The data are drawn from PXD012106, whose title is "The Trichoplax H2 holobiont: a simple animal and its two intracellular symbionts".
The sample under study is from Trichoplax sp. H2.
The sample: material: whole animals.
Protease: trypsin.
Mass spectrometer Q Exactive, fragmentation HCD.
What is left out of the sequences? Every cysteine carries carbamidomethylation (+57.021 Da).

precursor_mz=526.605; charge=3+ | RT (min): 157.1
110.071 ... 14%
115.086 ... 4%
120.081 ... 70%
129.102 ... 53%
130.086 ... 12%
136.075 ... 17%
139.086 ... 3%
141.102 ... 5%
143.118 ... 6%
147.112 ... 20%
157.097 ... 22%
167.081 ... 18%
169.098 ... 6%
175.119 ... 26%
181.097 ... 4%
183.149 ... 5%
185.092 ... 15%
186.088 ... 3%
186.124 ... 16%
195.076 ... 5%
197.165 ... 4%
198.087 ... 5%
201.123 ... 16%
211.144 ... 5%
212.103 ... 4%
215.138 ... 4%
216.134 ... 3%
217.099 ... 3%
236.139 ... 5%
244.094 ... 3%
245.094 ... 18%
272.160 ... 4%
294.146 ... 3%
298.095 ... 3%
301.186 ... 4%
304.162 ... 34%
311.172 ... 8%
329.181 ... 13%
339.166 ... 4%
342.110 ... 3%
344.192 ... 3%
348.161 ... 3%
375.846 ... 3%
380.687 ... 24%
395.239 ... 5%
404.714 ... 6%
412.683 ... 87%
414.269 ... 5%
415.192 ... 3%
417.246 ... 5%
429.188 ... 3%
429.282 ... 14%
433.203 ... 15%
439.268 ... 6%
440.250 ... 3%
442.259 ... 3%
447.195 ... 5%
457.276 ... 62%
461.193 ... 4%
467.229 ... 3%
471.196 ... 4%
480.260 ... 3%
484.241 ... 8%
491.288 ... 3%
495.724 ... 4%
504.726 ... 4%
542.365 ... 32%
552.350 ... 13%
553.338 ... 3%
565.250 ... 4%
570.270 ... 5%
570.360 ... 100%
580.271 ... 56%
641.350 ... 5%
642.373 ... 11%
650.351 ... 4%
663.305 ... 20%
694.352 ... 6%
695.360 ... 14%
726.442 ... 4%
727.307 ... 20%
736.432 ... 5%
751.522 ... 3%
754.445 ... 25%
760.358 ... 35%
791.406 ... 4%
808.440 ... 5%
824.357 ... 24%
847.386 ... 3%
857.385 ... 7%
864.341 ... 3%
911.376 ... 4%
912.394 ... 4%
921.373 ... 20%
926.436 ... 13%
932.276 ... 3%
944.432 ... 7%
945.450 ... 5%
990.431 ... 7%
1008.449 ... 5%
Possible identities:
#1 KGTGIIPSPM(ox)FEER: high
Modifications: oxidation on M10 | Formula: C69H112N18O22S | Calculated mass: 1576.7919 Da | Bond coverage: 10 of 13 | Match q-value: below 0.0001 | Source protein: MAGUK p55 subfamily member 2 (TRIADDRAFT_63748, B3RRY4) | Protein positions: 291-304
Ion assignments: 175.119 -> y1, 304.162 -> y2, 433.203 -> y3, 580.271 -> y4, 727.307 -> y5, 824.357 -> y6, 412.683 -> y6^2, 1008.449 -> y8, 504.726 -> y8^2, 186.124 -> b2, 344.192 -> b4, 457.276 -> b5, 570.360 -> b6, 754.445 -> b8, 415.192 -> y3-H2O, 663.305 -> y5-CH4SO, 760.358 -> y6-CH4SO, 380.687 -> y6-CH4SO^2, 447.195 -> y7-H2O^2, 990.431 -> y8-H2O, 495.724 -> y8-H2O^2, 169.098 -> b2-NH3, 439.268 -> b5-H2O, 440.250 -> b5-NH3, 552.350 -> b6-H2O, 553.338 -> b6-NH3, 736.432 -> b8-H2O, 417.246 -> b9-H2O^2, 429.282 -> a5, 542.365 -> a6, 157.097 -> int(PS-CO), 167.081 -> int(PS-H2O), 183.149 -> int(IP-CO), 185.092 -> int(PS), 211.144 -> int(IP), 217.099 -> int(PM(ox)-CO), 245.094 -> int(PM(ox)), 272.160 -> int(TGI), 329.181 -> int(GTGI), 120.081 -> Imm-F